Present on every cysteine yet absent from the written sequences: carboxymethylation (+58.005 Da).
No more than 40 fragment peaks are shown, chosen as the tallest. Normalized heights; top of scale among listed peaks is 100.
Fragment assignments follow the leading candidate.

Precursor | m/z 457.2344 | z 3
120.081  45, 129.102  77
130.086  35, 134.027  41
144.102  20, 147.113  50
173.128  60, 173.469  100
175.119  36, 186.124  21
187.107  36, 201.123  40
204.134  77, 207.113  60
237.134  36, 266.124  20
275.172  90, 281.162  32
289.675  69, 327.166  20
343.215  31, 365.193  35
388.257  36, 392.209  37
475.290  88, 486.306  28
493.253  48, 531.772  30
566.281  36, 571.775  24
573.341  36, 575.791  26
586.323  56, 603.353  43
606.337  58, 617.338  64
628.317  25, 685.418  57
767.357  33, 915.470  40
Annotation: y1 +K = 147.113; y2 +G = 204.134; y3 +A = 275.172; y4 +L = 388.257; y5 +S = 475.290; y6 +Q = 603.353; b4 = 365.193; b5 +Q = 493.253; b6 +L = 606.337; b7 +C = 767.357; y1-H2O = 129.102; y1-NH3 = 130.086; y2-H2O = 186.124; y2-NH3 = 187.107; y6-NH3 = 586.323
Candidates:
1) GAVHQLCQSLAGK [99%]
Formula: C57H96N18O19S | Calculated monoisotopic mass: 1368.6820 Da | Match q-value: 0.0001

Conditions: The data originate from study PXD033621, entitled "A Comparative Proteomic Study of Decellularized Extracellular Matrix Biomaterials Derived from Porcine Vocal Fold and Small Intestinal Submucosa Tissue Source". Derived from Sus scrofa. Sample details: material: vocal fold; treatment: native (not decellularized). Protein cleavage by trypsin. Instrument | Orbitrap Fusion.